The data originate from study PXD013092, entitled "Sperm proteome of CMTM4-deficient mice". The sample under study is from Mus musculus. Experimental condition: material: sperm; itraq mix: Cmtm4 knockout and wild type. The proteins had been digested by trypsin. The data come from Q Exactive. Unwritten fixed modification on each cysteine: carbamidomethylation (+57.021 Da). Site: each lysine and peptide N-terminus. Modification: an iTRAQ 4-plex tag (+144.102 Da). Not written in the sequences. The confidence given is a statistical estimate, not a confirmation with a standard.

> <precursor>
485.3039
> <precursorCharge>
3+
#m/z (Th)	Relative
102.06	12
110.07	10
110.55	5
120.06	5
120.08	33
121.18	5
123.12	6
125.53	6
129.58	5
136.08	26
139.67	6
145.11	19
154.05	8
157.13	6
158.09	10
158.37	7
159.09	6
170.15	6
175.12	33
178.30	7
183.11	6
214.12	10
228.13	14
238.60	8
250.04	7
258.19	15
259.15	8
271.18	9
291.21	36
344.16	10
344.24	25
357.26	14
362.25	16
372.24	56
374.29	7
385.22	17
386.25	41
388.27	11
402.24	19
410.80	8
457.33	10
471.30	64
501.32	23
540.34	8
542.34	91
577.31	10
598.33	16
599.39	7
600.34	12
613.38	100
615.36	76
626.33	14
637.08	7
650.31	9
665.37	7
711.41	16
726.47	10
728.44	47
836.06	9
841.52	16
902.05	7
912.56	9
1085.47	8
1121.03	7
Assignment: AGVVAALLNVNLR
Posterior probability: 0.99
Also possible: n/a
Theoretical neutral mass: 1452.8898 Da | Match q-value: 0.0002 | Protein's organism: Mus musculus
Labelled peaks:
m/z 145.11: cleaved tag
m/z 158.09: y1-NH3
m/z 175.12: y1
m/z 214.12: NV internal
m/z 228.13: LN internal
m/z 271.18: y2-NH3
m/z 344.24: a3
m/z 372.24: b3
m/z 385.22: y3-NH3
m/z 402.24: y3
m/z 471.30: b4
m/z 501.32: y4
m/z 542.34: b5
m/z 598.33: y5-NH3
m/z 613.38: b6
m/z 615.36: y5
m/z 711.41: y6-NH3
m/z 726.47: b7
m/z 728.44: y6
m/z 841.52: y7
m/z 912.56: y8